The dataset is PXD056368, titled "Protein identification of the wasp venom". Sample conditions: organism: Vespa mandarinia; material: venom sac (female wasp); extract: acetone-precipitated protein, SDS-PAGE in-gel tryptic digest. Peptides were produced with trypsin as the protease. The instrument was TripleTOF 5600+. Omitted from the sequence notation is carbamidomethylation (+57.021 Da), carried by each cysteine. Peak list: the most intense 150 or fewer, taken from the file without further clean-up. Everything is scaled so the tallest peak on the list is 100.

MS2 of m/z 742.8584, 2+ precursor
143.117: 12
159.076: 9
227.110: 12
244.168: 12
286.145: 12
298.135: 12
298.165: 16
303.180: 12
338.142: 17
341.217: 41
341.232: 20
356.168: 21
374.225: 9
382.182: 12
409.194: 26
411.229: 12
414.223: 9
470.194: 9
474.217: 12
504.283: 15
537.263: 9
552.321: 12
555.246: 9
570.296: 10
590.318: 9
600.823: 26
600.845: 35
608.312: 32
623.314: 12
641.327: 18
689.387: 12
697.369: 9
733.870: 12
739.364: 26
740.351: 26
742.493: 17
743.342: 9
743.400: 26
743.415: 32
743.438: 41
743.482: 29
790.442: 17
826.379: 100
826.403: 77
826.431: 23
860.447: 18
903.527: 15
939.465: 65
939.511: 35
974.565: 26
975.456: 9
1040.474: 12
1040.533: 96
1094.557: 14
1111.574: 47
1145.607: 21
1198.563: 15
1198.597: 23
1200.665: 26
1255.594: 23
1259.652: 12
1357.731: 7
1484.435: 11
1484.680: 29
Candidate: AGTGSATLSMAYAGAR
Probability correct: 99%
Modified residues: none
Bonds covered: 9 of 15
Neutral mass: 1483.702 Da
Fragment assignments: 303.180 is y3 | 608.312 is y6 | 641.327 is b8-H2O | 733.870 is p-H2O²⁺ | 739.364 is y7 | 826.379 is y8 | 939.465 is y9 | 1040.533 is y10 | 1094.557 is y11-NH3 | 1111.574 is y11 | 1198.597 is y12 | 1255.594 is y13